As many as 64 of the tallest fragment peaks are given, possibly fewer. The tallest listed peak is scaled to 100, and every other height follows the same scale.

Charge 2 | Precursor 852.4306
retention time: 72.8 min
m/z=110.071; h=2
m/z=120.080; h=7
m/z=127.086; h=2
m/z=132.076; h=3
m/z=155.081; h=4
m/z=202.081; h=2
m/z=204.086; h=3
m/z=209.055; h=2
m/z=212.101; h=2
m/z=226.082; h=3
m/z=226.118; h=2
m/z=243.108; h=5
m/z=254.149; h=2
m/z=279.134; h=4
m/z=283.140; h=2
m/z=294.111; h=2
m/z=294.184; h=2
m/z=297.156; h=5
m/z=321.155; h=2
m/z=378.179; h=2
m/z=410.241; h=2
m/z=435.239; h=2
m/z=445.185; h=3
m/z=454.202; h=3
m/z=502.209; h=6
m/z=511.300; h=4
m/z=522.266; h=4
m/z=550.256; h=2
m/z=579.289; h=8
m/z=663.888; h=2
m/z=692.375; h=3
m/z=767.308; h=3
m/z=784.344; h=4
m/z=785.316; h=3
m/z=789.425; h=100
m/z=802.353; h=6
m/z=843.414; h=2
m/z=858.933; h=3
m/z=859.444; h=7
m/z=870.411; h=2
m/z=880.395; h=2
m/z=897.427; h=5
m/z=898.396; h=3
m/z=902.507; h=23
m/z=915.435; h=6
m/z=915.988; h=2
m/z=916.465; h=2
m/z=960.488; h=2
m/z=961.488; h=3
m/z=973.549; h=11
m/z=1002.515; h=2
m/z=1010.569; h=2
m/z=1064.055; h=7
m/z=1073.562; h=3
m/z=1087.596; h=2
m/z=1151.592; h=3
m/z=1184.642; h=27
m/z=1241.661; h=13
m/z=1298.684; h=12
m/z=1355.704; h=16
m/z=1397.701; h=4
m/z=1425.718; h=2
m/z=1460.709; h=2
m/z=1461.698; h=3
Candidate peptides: {"SGGFGGGPNALPLGSRPY": "very strong"}
PTMs: none
From protein: RNA helicase (DDX17, S8EZK1)
Order taken from the database: S1-G3, P17-Y18
Peak labels:
279.134 → y2
435.239 → y3
522.266 → y4
579.289 → y5
692.375 → y6
789.425 → y7
902.507 → y8
973.549 → y9
1087.596 → y10
1184.642 → y11
1241.661 → y12
1298.684 → y13
1355.704 → y14
202.081 → b3
802.353 → b10
915.435 → b11
1425.718 → b16
445.185 → b6-18
502.209 → b7-18
784.344 → b10-18
785.316 → b10-17
897.427 → b11-18
898.396 → b11-17
843.414 → prec-18^2
127.086 → internal-GP-28
155.081 → internal-GP
212.101 → internal-PN
283.140 → internal-PNA
511.300 → internal-PLGSR
120.080 → F immonium

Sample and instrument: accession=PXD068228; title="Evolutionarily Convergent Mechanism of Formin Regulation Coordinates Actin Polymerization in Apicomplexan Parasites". The sample derives from Toxoplasma gondii ME49. Sample conditions: strain: ME49; extract: in-gel tryptic digest. Protease used: trypsin. Mass spectrometer: Orbitrap Eclipse.